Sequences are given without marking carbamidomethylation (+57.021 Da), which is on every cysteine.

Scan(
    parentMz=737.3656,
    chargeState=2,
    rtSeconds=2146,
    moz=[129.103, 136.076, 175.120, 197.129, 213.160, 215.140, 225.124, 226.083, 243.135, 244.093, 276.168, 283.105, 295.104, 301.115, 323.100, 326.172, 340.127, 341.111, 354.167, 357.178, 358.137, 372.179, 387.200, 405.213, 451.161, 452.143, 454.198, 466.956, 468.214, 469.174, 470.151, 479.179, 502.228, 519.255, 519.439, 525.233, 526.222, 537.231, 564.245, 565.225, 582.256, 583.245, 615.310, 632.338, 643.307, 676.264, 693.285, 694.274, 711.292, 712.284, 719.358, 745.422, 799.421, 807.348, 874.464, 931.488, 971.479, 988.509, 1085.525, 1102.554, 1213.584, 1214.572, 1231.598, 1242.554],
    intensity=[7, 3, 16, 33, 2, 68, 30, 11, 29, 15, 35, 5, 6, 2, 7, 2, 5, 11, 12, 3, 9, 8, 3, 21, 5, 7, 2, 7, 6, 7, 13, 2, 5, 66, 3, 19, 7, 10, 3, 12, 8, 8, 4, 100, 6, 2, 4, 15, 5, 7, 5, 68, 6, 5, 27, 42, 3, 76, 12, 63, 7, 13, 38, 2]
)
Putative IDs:
* ELENGGEILNETR (secure, 99%)
Formula: C60H100N18O25; Calculated monoisotopic mass: 1472.7107 Da; Precursor mass error: +4.0 ppm; Protein's organism: Homo sapiens; Order not shown by the fragments: E1-L2
Peak annotations:
632.338,y5
988.509,y9
215.140,a2
745.422,y6
519.255,y4
1102.554,y10
931.488,y8
1231.598,y11
276.168,y2
225.124,b2-H2O
243.135,b2
874.464,y7
405.213,y3
525.233,b5-H2O
175.120,y1
244.093,internal-EN
1214.572,y11-NH3
1085.525,y10-NH3
354.167,b3-H2O
226.083,internal-EN-H2O
358.137,internal-ENGG
582.256,b6-H2O
372.179,b3
712.284,b7-NH3
1213.584,y11-H2O
468.214,b4-H2O
502.228,y4-NH3
711.292,b7-H2O
283.105,internal-ENG-H2O
615.310,y5-NH3
971.479,y9-NH3
357.178,internal-LEN
387.200,y3-H2O
301.115,internal-ENG

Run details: This one is from Homo sapiens. MS2 fragmentation method: HCD.